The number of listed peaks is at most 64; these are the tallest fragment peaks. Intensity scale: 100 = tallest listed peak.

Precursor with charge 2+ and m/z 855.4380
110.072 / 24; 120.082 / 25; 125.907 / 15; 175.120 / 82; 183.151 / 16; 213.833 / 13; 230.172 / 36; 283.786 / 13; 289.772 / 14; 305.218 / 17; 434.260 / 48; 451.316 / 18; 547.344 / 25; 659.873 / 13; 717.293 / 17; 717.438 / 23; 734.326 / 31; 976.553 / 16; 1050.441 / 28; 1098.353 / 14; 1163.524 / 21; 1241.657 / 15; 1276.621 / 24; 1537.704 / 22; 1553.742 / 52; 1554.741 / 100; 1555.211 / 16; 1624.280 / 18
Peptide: [+304.2071]-EILGMQPSEMDR
Reliability: very likely, 90%
Modifications: a TMTpro tag on the N-terminus | Calculated monoisotopic mass: 1708.8449 Da | Mass error: +9.7 ppm | Intensity explained: 41% | Cleavages seen: 5 of 11 | Precursor neutral mass: 1708.861 Da | Order not shown by the fragments: G4-Q6, P7-D11
Annotated peaks:
  175.12 y1
  434.26 b1
  734.33 y6
  1050.44 y9
  547.34 b2
  1276.62 y11
  1163.52 y10
  717.29 y6-NH3
  305.22 tag ion
  976.55 b6

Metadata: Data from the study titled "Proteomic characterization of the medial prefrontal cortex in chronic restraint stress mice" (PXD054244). Species sampled: Mus musculus. Recorded for this sample: material: medial prefrontal cortex. Peptides were generated by digestion with trypsin. Instrument = Orbitrap Fusion Lumos.